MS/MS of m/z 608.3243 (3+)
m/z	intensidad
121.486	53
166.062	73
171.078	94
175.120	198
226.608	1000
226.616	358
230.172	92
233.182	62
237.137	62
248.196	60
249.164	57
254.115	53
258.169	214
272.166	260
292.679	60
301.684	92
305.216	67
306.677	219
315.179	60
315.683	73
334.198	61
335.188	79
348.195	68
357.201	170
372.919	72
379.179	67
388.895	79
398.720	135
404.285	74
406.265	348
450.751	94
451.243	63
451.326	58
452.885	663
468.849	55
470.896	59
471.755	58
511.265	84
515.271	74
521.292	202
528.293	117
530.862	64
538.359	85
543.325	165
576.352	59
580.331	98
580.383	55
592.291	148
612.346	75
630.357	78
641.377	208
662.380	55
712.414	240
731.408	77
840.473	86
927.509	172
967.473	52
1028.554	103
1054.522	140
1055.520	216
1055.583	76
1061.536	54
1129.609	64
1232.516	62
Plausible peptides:
#1 [TMTpro]-THSTTSQAINVGM[Oxidation]R - 0.99
Modified residues: a TMTpro tag on the N-terminus and oxidation on M13
Calculated mass: 1821.9328 Da
Precursor mass error: +10.0 ppm
Explained intensity: 38%
Cleavages seen: 7 of 13
Organism: Mus musculus
Observed mass: 1821.951 Da
Assigned peaks: 175.12 (y(1)+), 272.17 (b(2)++), 305.22 (whole tag), 306.68 (b(3)-H2O++), 315.18 (y(3)-CH4SO+), 315.68 (b(3)++), 357.20 (b(4)-H2O++), 379.18 (y(3)+), 406.27 (b(1)+), 451.24 (b(6)-H2O++), 515.27 (b(7)-H2O++), 528.29 (y(5)-CH4SO+), 543.33 (b(2)+), 592.29 (y(5)+), 612.35 (b(3)-H2O+), 630.36 (b(3)+), 641.38 (y(6)-CH4SO+), 712.41 (y(7)-CH4SO+), 731.41 (b(4)+), 840.47 (y(8)-CH4SO+), 927.51 (y(9)-CH4SO+), 1028.55 (y(10)-CH4SO+), 1129.61 (y(11)-CH4SO+)

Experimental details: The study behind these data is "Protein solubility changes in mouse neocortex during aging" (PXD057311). Origin (species): Mus musculus. The sample: run type: fraction series; material: neocortex; fraction: basic pH fraction 54. enzyme=trypsin. Mass spectrometer: Orbitrap Exploris 480. Fragmentation method: HCD.